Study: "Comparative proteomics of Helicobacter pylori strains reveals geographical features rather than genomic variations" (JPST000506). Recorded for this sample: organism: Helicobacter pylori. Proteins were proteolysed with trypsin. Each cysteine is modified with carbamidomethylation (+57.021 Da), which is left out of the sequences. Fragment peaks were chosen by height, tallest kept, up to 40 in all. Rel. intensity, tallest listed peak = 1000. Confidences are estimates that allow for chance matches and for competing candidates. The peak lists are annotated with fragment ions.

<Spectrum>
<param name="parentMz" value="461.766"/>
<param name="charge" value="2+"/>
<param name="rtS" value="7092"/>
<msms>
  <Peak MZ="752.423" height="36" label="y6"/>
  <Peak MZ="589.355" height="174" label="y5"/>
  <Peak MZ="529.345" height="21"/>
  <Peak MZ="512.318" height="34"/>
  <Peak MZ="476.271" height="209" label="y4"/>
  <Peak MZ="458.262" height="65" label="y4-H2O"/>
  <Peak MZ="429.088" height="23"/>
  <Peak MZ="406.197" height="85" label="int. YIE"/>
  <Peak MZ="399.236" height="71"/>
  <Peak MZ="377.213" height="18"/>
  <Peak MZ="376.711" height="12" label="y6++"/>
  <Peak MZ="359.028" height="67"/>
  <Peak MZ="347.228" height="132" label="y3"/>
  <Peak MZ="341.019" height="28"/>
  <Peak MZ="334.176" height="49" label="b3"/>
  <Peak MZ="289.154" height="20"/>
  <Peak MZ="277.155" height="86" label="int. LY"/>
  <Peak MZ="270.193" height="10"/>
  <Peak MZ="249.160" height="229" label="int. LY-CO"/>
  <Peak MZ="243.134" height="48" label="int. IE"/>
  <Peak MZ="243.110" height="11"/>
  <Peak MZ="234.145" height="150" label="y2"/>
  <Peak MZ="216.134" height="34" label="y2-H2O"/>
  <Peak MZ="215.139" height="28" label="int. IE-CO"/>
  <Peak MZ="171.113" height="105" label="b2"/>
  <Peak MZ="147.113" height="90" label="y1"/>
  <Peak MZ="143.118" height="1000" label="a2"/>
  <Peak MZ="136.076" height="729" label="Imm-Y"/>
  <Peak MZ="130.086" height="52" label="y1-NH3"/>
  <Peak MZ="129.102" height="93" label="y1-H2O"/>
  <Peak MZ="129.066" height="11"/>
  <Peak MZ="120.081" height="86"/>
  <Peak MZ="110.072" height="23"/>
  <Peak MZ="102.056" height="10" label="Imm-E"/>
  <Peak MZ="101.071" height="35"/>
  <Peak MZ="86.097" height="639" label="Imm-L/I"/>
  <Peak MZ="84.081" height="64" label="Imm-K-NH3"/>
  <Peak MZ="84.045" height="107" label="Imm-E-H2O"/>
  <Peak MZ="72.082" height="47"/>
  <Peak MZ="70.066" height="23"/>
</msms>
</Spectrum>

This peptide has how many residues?
Residues: 8.

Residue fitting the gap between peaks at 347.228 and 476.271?
The gap amounts to 129.043; the matching residue is glutamate (E) at residue mass 129.043.

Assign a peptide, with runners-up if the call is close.
GLYIELSK
Match confidence: almost certain, 99%

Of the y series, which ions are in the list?
y1, y2, y3, y4, y5 and y6.